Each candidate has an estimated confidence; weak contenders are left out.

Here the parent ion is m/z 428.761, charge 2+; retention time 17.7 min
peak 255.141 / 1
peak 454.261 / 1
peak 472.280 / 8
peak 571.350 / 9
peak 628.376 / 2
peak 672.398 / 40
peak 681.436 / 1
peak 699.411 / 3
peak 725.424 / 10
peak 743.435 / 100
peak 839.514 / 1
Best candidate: IASLSPLR (0.90)
Mods: none | Share of listed intensity explained: 90% | Bonds covered: 3 of 7 | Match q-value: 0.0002 | Taxon: Periconia digitata | Precursor neutral mass: 855.507 Da | Stretches of unproven order: S3-S5, P6-R8
Assigned peaks:
peak 255.141 / 1 = ?
peak 454.261 / 1 = b5-18
peak 472.280 / 8 = b5
peak 571.350 / 9 = ?
peak 628.376 / 2 = ?
peak 672.398 / 40 = y6
peak 681.436 / 1 = ?
peak 699.411 / 3 = ?
peak 725.424 / 10 = y7-18
peak 743.435 / 100 = y7
peak 839.514 / 1 = ?

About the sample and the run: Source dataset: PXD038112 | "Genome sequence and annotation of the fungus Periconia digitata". The sample was obtained from Periconia digitata. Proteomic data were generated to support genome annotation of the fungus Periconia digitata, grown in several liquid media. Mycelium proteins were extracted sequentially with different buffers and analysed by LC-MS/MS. Conditions of this sample: strain: Y3 (CNCM I-4278); material: mycelium. Proteolysis: trypsin. Measurements were performed with timsTOF Pro as the instrument.